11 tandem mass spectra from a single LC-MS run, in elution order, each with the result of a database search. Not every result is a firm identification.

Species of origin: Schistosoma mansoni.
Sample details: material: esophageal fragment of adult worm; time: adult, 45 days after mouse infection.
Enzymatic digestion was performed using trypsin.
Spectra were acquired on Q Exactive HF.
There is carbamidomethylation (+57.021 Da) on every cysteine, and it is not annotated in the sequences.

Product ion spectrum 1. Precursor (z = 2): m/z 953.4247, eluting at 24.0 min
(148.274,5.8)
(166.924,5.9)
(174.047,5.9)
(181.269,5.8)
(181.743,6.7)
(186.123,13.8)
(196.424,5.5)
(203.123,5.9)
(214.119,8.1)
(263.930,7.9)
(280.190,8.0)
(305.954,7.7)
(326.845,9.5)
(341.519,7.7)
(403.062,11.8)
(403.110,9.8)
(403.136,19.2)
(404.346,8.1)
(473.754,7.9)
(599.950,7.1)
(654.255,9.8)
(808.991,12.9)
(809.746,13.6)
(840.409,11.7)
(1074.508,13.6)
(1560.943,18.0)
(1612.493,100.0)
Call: none found

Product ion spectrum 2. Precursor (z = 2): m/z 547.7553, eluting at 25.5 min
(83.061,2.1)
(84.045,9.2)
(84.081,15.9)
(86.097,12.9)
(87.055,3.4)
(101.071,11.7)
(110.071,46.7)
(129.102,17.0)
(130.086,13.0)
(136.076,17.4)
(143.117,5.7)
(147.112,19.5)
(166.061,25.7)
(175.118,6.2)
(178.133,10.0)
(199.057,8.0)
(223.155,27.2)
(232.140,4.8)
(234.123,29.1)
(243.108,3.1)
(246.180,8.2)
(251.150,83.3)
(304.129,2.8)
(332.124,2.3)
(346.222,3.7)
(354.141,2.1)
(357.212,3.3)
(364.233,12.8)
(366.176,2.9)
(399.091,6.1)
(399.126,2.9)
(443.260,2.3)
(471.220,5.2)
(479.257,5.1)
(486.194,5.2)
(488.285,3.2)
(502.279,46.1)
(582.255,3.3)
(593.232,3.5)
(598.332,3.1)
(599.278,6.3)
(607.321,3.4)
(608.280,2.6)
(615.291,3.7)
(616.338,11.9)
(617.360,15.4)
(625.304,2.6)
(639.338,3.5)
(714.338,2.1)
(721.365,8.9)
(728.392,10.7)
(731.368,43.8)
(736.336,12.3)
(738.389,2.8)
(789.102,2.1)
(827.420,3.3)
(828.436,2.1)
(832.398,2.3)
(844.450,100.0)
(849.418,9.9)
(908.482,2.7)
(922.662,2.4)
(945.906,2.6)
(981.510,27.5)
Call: unidentified

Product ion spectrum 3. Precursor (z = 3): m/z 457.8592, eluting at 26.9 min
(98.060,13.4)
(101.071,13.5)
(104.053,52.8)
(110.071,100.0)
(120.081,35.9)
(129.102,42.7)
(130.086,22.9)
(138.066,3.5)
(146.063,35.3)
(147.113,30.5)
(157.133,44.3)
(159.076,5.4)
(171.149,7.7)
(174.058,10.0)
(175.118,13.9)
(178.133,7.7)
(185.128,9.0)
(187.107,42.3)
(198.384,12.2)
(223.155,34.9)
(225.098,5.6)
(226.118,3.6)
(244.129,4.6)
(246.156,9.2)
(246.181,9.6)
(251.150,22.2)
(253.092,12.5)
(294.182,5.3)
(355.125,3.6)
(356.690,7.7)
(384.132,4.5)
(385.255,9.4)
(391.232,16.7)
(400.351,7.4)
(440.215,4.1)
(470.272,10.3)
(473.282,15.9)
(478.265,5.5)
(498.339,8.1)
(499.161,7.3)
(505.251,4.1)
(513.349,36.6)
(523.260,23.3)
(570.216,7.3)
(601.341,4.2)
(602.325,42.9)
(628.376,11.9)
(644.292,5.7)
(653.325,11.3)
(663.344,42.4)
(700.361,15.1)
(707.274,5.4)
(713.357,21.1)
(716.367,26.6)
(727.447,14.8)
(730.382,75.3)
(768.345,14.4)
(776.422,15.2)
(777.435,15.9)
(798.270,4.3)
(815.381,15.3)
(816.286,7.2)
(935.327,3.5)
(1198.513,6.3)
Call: none found

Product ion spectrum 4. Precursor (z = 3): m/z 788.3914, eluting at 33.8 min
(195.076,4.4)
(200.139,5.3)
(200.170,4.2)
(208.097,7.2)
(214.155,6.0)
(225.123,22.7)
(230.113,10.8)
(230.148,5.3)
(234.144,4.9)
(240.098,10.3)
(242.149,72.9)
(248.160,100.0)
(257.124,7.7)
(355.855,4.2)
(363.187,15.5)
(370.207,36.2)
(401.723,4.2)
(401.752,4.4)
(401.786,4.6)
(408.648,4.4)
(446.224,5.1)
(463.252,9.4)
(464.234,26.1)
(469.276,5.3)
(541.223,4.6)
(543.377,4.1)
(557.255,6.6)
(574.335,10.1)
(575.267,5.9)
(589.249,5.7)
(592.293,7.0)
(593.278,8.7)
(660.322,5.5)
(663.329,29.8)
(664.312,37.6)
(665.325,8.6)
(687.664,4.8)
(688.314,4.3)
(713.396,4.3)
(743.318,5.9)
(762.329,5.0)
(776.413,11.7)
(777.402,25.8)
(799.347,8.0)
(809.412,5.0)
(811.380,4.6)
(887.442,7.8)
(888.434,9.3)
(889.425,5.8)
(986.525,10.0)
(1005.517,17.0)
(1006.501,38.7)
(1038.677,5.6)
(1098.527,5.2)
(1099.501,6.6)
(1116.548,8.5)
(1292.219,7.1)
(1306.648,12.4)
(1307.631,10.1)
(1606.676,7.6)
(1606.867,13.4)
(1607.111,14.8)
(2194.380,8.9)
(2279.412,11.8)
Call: no reliable match
Seems to contain ions of: IQQVDTDKETAQTQLAETNTK [z=3] - 242.149 is b2; 248.160 is y2; 370.207 is b3; 463.252 is y4; 469.276 is b4; 592.293 is y5; 663.329 is y6; 776.413 is y7; 1005.517 is y9

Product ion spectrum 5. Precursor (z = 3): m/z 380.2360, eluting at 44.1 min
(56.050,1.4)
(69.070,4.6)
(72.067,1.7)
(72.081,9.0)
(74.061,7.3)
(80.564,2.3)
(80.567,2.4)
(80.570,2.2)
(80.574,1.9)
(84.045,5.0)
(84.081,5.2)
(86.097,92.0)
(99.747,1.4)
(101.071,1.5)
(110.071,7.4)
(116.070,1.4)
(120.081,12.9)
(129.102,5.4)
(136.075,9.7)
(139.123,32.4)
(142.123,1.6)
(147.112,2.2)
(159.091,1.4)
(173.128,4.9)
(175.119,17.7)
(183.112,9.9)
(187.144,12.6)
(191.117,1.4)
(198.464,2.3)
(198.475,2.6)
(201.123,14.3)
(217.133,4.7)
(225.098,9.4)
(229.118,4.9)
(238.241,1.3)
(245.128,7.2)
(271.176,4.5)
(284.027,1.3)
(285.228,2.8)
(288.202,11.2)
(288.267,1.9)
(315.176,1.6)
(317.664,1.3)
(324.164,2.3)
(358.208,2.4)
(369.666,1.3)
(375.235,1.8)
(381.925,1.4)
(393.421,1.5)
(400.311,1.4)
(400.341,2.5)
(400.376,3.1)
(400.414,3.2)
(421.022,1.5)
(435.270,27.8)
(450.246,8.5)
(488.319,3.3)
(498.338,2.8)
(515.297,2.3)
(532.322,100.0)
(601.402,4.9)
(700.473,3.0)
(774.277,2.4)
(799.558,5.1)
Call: TISHVIISLR
Confidence: fairly high, 90%
Peak identities: 72.081 is V immonium; 74.061 is a1; 86.097 is L/I immonium; 110.071 is H immonium; 175.119 is y1; 187.144 is a2; 271.176 is y2-17; 288.202 is y2; 324.164 is int(SHV); 358.208 is y3-17; 375.235 is y3; 488.319 is y4; 601.402 is y5; 700.473 is y6

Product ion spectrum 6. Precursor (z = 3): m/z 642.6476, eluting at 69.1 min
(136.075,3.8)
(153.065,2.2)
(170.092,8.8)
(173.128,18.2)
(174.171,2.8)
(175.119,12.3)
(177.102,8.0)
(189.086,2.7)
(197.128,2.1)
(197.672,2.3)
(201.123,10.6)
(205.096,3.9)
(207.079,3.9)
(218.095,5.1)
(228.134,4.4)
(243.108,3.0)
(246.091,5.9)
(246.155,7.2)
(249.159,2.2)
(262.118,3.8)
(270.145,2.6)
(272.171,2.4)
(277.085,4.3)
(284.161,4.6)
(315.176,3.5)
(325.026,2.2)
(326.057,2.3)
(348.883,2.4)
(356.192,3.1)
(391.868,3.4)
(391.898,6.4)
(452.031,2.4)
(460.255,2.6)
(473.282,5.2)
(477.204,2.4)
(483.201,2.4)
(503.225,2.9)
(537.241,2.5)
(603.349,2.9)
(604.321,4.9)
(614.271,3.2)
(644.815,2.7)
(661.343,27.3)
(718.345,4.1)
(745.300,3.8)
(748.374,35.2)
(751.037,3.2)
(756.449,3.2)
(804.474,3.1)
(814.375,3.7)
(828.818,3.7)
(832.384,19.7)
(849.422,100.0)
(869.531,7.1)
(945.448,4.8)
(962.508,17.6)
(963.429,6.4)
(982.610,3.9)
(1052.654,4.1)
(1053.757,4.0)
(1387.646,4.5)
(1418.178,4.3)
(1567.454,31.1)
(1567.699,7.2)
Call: not identified

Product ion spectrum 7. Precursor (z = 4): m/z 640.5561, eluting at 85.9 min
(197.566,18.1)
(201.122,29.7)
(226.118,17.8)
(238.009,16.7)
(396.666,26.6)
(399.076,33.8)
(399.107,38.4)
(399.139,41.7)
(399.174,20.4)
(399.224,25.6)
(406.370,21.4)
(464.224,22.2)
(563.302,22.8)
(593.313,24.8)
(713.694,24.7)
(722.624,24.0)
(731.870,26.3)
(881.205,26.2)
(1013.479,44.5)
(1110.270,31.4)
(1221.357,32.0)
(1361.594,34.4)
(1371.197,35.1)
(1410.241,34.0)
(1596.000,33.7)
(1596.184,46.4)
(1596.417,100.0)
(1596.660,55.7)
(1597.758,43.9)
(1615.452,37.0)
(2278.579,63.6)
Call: not identified

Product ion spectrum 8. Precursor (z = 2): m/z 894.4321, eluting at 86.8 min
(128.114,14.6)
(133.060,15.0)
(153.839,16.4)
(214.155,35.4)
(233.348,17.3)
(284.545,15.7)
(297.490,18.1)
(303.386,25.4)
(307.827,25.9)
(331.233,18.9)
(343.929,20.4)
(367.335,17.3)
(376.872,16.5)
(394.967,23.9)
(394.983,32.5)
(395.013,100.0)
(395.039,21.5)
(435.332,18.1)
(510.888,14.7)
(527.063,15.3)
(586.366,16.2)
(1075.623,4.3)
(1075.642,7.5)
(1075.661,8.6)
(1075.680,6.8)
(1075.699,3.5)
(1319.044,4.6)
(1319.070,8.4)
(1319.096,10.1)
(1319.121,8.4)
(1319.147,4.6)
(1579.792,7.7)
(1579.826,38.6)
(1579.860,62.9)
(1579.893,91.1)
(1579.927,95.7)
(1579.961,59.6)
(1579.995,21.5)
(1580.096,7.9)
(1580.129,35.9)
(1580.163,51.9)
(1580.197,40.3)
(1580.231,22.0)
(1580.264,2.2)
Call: unassigned

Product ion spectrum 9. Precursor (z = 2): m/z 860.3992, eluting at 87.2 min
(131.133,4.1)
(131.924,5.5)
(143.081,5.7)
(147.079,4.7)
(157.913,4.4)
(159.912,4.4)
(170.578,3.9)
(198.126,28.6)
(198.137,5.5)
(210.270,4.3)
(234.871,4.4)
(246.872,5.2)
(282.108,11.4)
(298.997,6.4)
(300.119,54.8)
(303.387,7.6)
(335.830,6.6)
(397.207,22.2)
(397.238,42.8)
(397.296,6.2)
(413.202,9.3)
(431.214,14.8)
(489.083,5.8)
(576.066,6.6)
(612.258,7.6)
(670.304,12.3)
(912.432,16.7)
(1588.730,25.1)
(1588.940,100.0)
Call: [+42.0106]-SSTLYDVLESYESGK
Confidence: low, 60%
Peak identities: 300.119 is b3-18; 413.202 is b4-18; 431.214 is b4; 670.304 is y6; 912.432 is y8

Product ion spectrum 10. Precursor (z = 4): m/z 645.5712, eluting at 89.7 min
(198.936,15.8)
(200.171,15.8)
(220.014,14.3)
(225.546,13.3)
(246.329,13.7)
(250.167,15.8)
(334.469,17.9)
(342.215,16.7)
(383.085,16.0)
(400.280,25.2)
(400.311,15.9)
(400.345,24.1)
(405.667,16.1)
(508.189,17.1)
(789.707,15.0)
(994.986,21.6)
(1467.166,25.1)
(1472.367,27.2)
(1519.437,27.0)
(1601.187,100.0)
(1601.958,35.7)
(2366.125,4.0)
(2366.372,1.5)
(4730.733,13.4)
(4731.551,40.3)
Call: none found

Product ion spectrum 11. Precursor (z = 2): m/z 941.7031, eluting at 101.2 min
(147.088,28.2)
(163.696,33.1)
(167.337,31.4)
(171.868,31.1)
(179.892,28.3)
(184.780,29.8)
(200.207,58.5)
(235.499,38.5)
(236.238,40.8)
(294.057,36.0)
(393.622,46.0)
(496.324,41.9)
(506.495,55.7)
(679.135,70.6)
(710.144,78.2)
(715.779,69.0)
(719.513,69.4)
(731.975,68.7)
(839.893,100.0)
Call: unassigned